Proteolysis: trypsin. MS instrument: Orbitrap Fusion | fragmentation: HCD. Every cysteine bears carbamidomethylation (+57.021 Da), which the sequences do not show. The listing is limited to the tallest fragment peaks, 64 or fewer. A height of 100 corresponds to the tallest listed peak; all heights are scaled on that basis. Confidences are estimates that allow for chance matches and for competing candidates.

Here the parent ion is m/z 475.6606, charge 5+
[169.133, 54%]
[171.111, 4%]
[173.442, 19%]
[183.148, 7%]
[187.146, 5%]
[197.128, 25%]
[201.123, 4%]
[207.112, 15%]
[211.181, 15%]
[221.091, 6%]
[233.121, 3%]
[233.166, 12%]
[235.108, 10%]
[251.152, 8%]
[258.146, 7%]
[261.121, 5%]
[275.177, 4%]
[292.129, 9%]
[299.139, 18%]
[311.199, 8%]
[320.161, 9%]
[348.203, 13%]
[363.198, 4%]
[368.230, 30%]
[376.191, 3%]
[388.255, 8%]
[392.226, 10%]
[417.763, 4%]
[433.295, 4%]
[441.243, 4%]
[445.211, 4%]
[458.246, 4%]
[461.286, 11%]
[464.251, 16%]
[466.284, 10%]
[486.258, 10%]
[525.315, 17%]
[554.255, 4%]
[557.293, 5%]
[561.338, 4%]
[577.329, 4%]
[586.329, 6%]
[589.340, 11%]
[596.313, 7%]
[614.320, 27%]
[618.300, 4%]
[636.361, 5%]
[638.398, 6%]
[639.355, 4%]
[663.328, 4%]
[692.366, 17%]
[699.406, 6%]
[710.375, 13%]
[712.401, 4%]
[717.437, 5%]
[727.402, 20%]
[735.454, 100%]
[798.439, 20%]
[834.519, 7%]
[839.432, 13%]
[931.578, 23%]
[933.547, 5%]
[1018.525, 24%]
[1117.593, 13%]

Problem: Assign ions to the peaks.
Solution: 169.133 (internal-PV-CO), 197.128 (internal-PV), 207.112 (internal-AY-CO), 221.091 (internal-YG), 235.108 (internal-AY), 251.152 (internal-LH), 258.146 (y2-NH3), 292.129 (internal-AYG), 311.199 (y8^3), 320.161 (internal-YGV), 348.203 (internal-PLH), 368.230 (y6^2), 388.255 (y3), 417.763 (y7^2), 461.286 (internal-PLHL), 466.284 (y8^2), 486.258 (b4), 525.315 (y4), 557.293 (b5), 596.313 (b6-H2O), 614.320 (b6), 638.398 (y5), 699.406 (a7), 710.375 (b7-NH3), 727.402 (b7), 735.454 (y6), 798.439 (b8), 834.519 (y7), 931.578 (y8), 1018.525 (b10), 1117.593 (b11)

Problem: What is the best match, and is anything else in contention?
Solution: KLDEAGIAYGVYYPVPLHLQK (0.99)

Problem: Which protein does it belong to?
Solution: DegT/DnrJ/EryC1/StrS aminotransferase family protein (degT, D5RFH1), residues 335 to 355.

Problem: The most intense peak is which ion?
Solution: Peak m/z 735.454 -> y6: the last 6 residues (PLHLQK), charge 1+.

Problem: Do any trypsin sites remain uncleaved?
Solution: Missed cleavages: 1; C-terminal to K1.

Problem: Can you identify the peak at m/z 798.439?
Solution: That peak, m/z 798.439, is b8: the first 8 residues (KLDEAGIA), charge 1+.